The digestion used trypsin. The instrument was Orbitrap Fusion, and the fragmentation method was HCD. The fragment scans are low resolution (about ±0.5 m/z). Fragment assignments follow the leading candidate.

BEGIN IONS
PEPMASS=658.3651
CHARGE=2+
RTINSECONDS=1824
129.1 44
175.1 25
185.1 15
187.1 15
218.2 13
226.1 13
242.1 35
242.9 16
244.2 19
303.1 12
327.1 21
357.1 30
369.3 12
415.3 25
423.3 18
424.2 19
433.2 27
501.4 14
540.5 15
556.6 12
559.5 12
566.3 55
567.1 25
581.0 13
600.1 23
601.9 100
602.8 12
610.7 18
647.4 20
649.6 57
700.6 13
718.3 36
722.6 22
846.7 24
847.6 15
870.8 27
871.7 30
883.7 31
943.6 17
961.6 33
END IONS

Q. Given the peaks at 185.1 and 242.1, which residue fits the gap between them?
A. The gap equals 57.0 and corresponds to glycine (G), which has a residue mass of 57.0.

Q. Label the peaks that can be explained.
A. y12^2 (601.9); p-H2O^2 (649.6); y11^2 (566.3); y1-H2O (129.1); y7 (718.3); b3 (242.1); y9 (961.6); b9 (883.7); y4 (433.2); y8 (846.7); y6 (647.4); y9-H2O (943.6); y8+i (847.6); b2 (185.1); y2 (218.2)

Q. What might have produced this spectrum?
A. IAGLDKAVDQSAK (confidence 99%)

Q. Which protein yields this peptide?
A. Translation initiation factor 2 (KEC54_03975, A0AAX3WIZ5), residues 570 to 582 (not unique: other genes encoding it, 1).

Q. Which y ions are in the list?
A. y2, y4, y6, y7, y8, y9, y11 and y12.